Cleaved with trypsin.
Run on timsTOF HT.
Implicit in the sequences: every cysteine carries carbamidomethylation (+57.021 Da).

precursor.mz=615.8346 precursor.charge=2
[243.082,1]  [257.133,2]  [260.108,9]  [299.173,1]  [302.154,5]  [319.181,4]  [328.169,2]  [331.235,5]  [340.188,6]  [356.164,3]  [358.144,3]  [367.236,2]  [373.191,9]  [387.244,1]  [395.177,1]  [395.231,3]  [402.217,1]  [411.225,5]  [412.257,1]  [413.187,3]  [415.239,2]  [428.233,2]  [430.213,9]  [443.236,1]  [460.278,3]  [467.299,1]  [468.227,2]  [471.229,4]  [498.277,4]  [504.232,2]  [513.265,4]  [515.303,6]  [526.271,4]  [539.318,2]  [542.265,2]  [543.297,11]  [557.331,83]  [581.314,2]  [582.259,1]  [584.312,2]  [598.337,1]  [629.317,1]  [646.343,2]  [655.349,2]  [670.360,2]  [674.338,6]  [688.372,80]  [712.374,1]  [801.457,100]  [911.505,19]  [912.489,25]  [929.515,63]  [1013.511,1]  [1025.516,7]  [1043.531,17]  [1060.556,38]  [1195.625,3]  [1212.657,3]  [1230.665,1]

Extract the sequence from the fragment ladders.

The neutral mass is 1229.655 Da for the 2+ precursor at m/z 615.8346.

From the C-terminus, the y series, with water plus one proton (19.018) as its origin:
y ion 331.235: +312.217 = perhaps R + R
y ion 460.278: +129.043 = E
y ion 557.331: +97.053 = P
y ion 688.372: +131.041 = M
y ion 801.457: +113.085 = L/I
y ion 929.515: +128.058 = Q
y ion 1060.556: +131.041 = M
Step from the last y ion to MH+: 170.11 = perhaps A + V, or G + L/I (order unknown)

Take a proton (1.007) as the start and read the b series from the N-terminus:
b ion 302.154: +301.147 = residues left unassigned
b ion 430.213: +128.059 = Q
b ion 543.297: +113.084 = L/I
b ion 674.338: +131.041 = M
b ion 1013.511: +339.173 = residues left unassigned
From: last b ion; to: whole peptide (MH+ - H2O); difference: 199.14 = perhaps A + K (order unknown)

Joining the ladders at b 1013.511 and y 331.235: 113.08 = L/I

Reading, N- to C-terminus: [gap 170.11]MQLMPEL[gap 199.14] (unresolved stretches are given as masses). Any L could be I.

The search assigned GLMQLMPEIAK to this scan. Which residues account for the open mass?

170.11 Da is GL, whose residues add up to 170.106.
199.14 Da is AK, whose residues add up to 199.132.
The whole peptide comes to 1229.651 Da, against 1229.655 measured.

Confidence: 99%
Ion assignments:
mz,ion
331.235,y3+
460.278,y4+
557.331,y5+
688.372,y6+
801.457,y7+
929.515,y8+
1060.556,y9+
302.154,b3+
430.213,b4+
543.297,b5+
674.338,b6+
1013.511,b9+
539.318,y5-H2O+
670.360,y6-H2O+
911.505,y8-H2O+
912.489,y8-NH3+
1043.531,y9-NH3+
413.187,b4-NH3+
526.271,b5-NH3+
402.217,a4+
515.303,a5+
646.343,a6+
1230.665,parent+
260.108,internal-MQ
340.188,internal-PEI
358.144,internal-MPE
373.191,internal-LMQ
411.225,internal-PEIA
471.229,internal-LMPE
504.232,internal-MQLM